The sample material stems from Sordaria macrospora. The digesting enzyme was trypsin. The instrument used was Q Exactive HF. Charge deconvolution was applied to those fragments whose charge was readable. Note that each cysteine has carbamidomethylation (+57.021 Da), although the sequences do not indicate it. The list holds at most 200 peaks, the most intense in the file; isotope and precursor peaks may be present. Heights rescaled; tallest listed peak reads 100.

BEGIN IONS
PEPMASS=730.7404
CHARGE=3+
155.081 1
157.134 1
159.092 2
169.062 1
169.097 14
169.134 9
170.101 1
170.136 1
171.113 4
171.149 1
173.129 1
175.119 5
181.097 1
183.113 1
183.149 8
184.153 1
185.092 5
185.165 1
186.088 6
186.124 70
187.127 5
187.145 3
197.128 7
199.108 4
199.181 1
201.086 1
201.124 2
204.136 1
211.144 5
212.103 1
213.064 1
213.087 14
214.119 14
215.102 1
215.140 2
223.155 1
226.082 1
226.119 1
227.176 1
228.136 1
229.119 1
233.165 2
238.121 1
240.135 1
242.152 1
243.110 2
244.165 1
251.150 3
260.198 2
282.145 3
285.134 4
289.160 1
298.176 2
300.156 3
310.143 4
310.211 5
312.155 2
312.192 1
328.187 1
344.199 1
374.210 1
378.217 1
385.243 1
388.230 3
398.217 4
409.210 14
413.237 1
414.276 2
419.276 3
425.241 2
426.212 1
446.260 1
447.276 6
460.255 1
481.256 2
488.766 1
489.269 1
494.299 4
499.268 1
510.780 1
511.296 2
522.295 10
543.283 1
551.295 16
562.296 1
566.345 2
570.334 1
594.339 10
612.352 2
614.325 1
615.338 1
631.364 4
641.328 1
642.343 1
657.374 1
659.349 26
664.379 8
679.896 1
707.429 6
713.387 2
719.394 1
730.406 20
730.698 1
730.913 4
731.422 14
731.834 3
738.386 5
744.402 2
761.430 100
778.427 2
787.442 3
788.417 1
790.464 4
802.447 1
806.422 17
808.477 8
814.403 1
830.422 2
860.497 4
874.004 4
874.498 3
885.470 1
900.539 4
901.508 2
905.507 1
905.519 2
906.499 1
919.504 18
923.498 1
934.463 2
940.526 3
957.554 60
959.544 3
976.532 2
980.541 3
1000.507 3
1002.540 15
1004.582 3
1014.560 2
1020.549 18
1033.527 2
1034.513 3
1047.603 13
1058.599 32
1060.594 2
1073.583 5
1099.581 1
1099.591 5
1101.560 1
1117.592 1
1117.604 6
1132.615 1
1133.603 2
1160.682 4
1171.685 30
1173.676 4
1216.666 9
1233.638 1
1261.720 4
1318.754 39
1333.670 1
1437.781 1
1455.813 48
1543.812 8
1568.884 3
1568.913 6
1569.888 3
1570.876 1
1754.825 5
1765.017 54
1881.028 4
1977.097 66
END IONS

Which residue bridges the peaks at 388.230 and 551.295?
Taking the difference yields 163.065, in agreement with tyrosine (Y), residue mass 163.063.

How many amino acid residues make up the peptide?
The peptide is 19 residues long.

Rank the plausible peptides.
NVPDPVLHFLTPVPLYVNR (0.99)

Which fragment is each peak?
y1+ (175.119); y2+ (289.160); y3+ (388.230); y4+ (551.295); y5+ (664.379); y6+ (761.430); y7+ (860.497); y8+ (957.554); y9+ (1058.599); y10+ (1171.685); y11+ (1318.754); y12+ (1455.813); y13+ (1568.884); y15+ (1765.017); y16++ (940.526); y17+ (1977.097); b2+ (214.119); b10+ (1132.615); y6-NH3+ (744.402); y15-H2O++ (874.004); y17-NH3++ (980.541); a2+ (186.124); internal VP-CO (169.134); internal TP-CO (171.113); internal TP-H2O (181.097); internal PL-CO (183.149); internal PD-CO (185.092); internal LT-CO (187.145); internal VP (197.128); internal TP (199.108); internal PL (211.144); internal PD (213.087); internal LT (215.140); internal LH-CO (223.155); internal LH (251.150); internal HF (285.134); internal TPV (298.176); internal PVL (310.211); internal VPD (312.155); internal LTP (312.192); internal PLY (374.210); internal LHF (398.217); internal VPDP (409.210); internal DPVL (425.241); internal HFLT (499.268); internal PDPVL (522.295); internal PVLHF (594.339); internal PDPVLH (659.349); internal PVLHFL (707.429); internal VP-CO iso1 (170.136); internal PL-CO iso1 (184.153); a2+ iso1 (187.127); y13+ iso1 (1569.888)

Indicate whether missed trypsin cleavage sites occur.
Missed sites: 0.

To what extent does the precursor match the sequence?
From the calculated m/z, 730.7405, an error of -0.2 ppm follows.

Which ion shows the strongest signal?
Identity of m/z 761.430: y6+ - the last 6 residues (PLYVNR), charge 1+.

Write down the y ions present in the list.
y1, y2, y3, y4, y5, y6, y7, y8, y9, y10, y11, y12, y13, y15, y16 and y17.